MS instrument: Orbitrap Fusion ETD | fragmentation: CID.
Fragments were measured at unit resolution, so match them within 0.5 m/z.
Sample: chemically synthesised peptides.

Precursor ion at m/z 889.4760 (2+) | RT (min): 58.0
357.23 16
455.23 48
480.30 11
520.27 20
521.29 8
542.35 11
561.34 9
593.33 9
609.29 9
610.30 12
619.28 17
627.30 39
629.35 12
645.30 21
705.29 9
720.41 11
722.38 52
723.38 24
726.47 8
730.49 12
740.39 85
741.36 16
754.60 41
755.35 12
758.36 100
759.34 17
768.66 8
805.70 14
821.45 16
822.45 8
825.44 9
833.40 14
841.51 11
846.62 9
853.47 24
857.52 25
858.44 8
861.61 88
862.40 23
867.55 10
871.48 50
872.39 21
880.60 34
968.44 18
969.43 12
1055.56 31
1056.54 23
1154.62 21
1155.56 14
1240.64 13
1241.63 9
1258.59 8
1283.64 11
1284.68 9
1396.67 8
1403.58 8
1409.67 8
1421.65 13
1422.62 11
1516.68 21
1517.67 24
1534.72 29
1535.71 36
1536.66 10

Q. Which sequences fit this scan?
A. FSFLEVSFTTVYIPK
Assignment confidence: almost certain, 99%
Other contenders: n/a

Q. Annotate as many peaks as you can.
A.
precursor-H2O²⁺	880.60
y9	1055.56
b13	1534.72
b6	723.38
y9 M+1	1056.54
b13-H2O	1516.68
y10	1154.62
y4	520.27
y8	968.44
y5	619.28
y3	357.23
y7	821.45
y10 M+1	1155.56
b11-H2O	1240.64
b12	1421.65
y8 M+1	969.43
y11	1283.64
b12 M+1	1422.62
y6	720.41
b11-H2O M+1	1241.63
y11 M+1	1284.68
b6-H2O	705.29
y12	1396.67
b11	1258.59
y4 M+1	521.29
b12-H2O	1403.58
y7 M+1	822.45

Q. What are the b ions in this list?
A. b6, b11, b12 and b13.

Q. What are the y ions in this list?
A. y3, y4, y5, y6, y7, y8, y9, y10, y11 and y12.

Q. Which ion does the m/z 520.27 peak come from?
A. m/z 520.27 is assigned as y4, that is, the last 4 residues (YIPK), charge 1+.